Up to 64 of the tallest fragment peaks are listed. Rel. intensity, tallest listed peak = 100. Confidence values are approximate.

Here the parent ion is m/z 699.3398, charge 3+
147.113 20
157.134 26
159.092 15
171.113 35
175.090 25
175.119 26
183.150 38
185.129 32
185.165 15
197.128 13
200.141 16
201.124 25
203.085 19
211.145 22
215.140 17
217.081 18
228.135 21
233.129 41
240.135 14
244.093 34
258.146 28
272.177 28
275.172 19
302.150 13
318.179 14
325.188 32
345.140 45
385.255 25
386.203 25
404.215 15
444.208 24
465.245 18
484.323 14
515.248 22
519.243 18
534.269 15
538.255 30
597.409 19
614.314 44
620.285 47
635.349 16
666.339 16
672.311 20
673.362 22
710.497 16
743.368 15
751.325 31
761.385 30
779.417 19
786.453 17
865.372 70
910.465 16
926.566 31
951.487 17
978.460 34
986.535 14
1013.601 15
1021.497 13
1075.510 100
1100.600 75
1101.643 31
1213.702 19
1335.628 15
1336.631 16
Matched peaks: 1075.510: y9; 865.372: y7; 620.285: y5; 345.140: internal-TDQ; 614.314: b6; 171.113: b2; 978.460: y8; 325.188: internal-PLN; 751.325: y6; 538.255: y9^2; 761.385: b7; 258.146: y2-NH3; 386.203: y3-H2O; 444.208: internal-VTDQ; 515.248: b5; 147.113: y1; 275.172: y2; 519.243: y4; 1336.631: y11 iso1; 743.368: b7-H2O; 404.215: y3; 1335.628: y11; 1021.497: b9
Peptide matches: {"AVTDQVFPYPLNMTDEQK": "high, 99%"}
Chemical formula: C93H142N22O31S; Monoisotopic mass: 2094.9932 Da; Precursor error: +2.1 ppm; Matched intensity: 45%; Bond coverage: 13 of 17; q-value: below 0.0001; Observed mass: 2094.998 Da; Order not shown by the fragments: A1-V2, T3-Q5, P8-Y9

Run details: Proteins were digested with trypsin. Ions fragmented via HCD.